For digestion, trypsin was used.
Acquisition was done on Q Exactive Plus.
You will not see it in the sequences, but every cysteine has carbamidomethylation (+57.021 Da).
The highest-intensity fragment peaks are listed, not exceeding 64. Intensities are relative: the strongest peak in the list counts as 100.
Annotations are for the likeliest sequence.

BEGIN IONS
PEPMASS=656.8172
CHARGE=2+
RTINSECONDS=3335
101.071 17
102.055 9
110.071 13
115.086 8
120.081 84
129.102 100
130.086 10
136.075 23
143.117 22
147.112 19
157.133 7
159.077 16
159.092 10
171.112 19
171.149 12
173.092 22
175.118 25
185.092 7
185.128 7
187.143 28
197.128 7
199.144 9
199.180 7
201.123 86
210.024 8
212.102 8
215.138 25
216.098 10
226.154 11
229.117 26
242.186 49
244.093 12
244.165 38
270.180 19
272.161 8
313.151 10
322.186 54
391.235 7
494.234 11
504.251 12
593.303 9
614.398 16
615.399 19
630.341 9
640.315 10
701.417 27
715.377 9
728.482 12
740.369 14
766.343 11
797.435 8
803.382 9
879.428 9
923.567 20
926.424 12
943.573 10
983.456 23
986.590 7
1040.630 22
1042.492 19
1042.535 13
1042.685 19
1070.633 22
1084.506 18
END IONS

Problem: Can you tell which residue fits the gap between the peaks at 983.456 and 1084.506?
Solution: It works out to 101.050, which fits threonine (T) (residue mass 101.048).

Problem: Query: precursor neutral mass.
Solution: From (m/z − 1.00728) × 2 we get 1311.620 Da.

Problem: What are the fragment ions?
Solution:
y1 175.118
y2 322.186
y4 494.234
y5 593.303
y6 740.369
y8 926.424
y9 983.456
y10 1084.506
b2 229.117
a2 201.123
int(TGG) 216.098
int(GGE) 244.093
int(ITG) 272.161
imm. E 102.055
imm. F 120.081

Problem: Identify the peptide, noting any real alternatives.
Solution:
1. DITGGEFVGDFR | strong

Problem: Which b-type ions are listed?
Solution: b2.

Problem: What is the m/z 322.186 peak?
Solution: m/z 322.186: y2, the last 2 residues (FR), charge 1+.

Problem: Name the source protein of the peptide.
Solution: Fucoxanthin-chlorophyll a-c binding protein A, chloroplastic (FCPA, Q08584), residues 136 to 147; the same sequence is also encoded elsewhere (other genes: 4).

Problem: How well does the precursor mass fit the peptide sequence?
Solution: Calculated m/z 656.8120 implies an error of +7.9 ppm.